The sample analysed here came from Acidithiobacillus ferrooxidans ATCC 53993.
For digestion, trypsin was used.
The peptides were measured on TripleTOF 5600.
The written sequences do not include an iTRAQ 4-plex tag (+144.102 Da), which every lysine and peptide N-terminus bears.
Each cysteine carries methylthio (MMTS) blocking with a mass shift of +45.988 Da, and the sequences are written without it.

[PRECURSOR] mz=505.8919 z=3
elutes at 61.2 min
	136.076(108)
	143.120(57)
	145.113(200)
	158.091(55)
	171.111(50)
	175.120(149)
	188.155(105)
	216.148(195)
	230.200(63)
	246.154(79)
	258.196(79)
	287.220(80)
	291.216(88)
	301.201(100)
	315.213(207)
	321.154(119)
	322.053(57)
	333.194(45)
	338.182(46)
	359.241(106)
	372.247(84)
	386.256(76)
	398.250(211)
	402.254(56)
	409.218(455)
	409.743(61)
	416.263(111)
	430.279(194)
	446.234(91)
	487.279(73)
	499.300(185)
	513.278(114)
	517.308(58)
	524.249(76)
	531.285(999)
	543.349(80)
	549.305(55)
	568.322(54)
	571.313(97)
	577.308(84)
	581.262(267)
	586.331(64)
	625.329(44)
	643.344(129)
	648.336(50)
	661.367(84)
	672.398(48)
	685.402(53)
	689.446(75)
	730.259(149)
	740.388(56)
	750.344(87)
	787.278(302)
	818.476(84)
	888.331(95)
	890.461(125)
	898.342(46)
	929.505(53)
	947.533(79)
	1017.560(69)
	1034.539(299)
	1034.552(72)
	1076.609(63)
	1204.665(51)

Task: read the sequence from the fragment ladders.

Precursor at m/z 505.8919 and 3+, hence neutral mass 1514.654 Da.

Beginning at water plus a proton (19.018), read the y ions from the C-terminus:
y1 175.120: +156.102 = R
y2 338.182: +163.062 = Y
y3 409.218: +71.036 = A
y4 524.249: +115.031 = D
y5 581.262: +57.013 = G
y6 730.259: +148.997 = C(+45.99)
y7 787.278: +57.019 = G
y8 888.331: +101.053 = T
From the last y ion to the whole peptide (MH+): 627.33 = a stretch that the mass alone does not identify

b ions: N-terminus first, starting mass one proton (1.007):
b1 216.148: +215.141 = A with the terminal +144.10
b2 315.213: +99.065 = V
b3 416.263: +101.050 = T
b4 531.285: +115.022 = D

Between the cleavages of b 531.285 and y 888.331, by the precursor mass: 97.05 = P

The sequence assigned to this spectrum is AVTDPTGCGDAYR, and its computed mass is 1514.662 Da.

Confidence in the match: firm, 99%
Marked peaks:
175.120,y1
338.182,y2
409.218,y3
524.249,y4
581.262,y5
730.259,y6
787.278,y7
888.331,y8
216.148,b1
315.213,b2
416.263,b3
531.285,b4
158.091,y1-NH3
321.154,y2-NH3
398.250,b3-H2O
513.278,b4-H2O
287.220,a2
322.053,int CGD
136.076,imm Y